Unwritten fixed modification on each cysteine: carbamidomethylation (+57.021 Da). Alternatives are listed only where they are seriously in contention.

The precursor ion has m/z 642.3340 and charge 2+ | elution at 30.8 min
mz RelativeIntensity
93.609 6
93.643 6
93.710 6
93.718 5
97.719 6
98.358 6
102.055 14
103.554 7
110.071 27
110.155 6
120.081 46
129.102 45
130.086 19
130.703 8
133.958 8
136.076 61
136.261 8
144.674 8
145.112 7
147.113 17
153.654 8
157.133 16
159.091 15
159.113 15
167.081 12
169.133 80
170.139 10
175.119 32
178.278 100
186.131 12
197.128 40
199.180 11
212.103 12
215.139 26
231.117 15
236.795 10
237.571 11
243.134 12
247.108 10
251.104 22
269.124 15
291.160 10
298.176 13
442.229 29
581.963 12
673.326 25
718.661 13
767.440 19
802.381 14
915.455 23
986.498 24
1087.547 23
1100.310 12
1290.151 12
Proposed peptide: PVTALEYTFSR
Est. probability: 99%
Other candidates: none in contention
Modifications: none | Molecular formula: C59H90N14O18 | Explained intensity: 38% | Source protein: Sodium/potassium-transporting ATPase subunit beta-3 (ATP1B3, P54709) | Taxon: Homo sapiens | Measured neutral mass: 1282.653 Da | Order taken from the database: P1-V2, Y7-S10
Identified fragments: [(169.133, "a2"), (136.076, "Imm-Y"), (120.081, "Imm-F"), (197.128, "b2"), (175.119, "y1"), (673.326, "y5"), (986.498, "y8"), (1087.547, "y9"), (915.455, "y7"), (802.381, "y6"), (102.055, "Imm-E"), (298.176, "b3")]

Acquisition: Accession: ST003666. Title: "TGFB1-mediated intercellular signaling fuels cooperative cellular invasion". organism=Homo sapiens. Conditioned media from leader and follower cultures; label-free LC-MS/MS proteomics on Orbitrap Fusion Lumos, searched against human UniProtKB/Swiss-Prot. Sample conditions: material: conditioned medium; strain: leader subpopulation. The peptides come from proteins digested with trypsin. Tandem mass spectra were obtained on Thermo Orbitrap Fusion Lumos Tribrid by means of HCD fragmentation.